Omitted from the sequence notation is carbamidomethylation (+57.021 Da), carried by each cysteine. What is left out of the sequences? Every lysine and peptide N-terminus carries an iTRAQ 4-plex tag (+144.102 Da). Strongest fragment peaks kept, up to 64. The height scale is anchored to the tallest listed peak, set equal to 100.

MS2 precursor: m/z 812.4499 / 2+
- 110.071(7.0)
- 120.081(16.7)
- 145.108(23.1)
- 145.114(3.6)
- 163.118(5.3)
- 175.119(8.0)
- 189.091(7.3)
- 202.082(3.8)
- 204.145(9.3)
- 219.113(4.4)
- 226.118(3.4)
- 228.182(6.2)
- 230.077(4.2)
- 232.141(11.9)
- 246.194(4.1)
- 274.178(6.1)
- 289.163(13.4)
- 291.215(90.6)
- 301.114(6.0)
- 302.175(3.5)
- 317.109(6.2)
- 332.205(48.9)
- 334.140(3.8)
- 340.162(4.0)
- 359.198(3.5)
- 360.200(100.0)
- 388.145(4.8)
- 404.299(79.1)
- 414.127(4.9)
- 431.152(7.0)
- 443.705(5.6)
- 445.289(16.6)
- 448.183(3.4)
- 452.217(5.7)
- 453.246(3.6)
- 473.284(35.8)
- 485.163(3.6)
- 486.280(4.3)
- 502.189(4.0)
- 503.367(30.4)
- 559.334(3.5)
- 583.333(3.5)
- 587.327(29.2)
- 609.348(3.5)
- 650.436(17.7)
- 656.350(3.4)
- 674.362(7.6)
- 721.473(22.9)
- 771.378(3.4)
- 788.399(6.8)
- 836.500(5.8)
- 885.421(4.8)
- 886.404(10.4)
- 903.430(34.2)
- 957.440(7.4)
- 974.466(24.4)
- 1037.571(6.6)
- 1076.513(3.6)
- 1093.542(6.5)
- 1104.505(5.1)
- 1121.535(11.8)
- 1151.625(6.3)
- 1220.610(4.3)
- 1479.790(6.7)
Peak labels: 291.215 y1; 404.299 y2; 503.367 y3; 650.436 y4; 721.473 y5; 836.500 y6; 1037.571 y8; 1151.625 y9; 232.141 b1; 289.163 b2; 360.200 b3; 473.284 b4; 587.327 b5; 674.362 b6; 788.399 b7; 903.430 b8; 974.466 b9; 1121.535 b10; 1220.610 b11; 656.350 b6-H2O; 771.378 b7-NH3; 885.421 b8-H2O; 886.404 b8-NH3; 957.440 b9-NH3; 1104.505 b10-NH3; 204.145 a1; 332.205 a3; 445.289 a4; 559.334 a5; 1093.542 a10; 202.082 internal NS; 219.113 internal AF; 230.077 internal ND; 301.114 internal NDA; 317.109 internal SND; 334.140 internal DAF; 388.145 internal SNDA; 431.152 internal NSND; 448.183 internal NDAF; 120.081 immonium F; 145.108 cleaved tag
Shortlist:
- SGALNSNDAFVLK | very high
Modifications: only the fixed ones | Formula: C66[13C]6H118N18[15N]2O22 | Monoisotopic mass: 1622.8872 Da | Mass error: -1.2 ppm | Backbone bonds with an ion: 12 of 12 | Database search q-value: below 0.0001 | Stretches of unproven order: none

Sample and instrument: Material from Mus musculus was analysed. Sample details: material: sperm; itraq mix: Cmtm4 knockout and wild type. Peptides were produced with trypsin as the protease. Run on Q Exactive.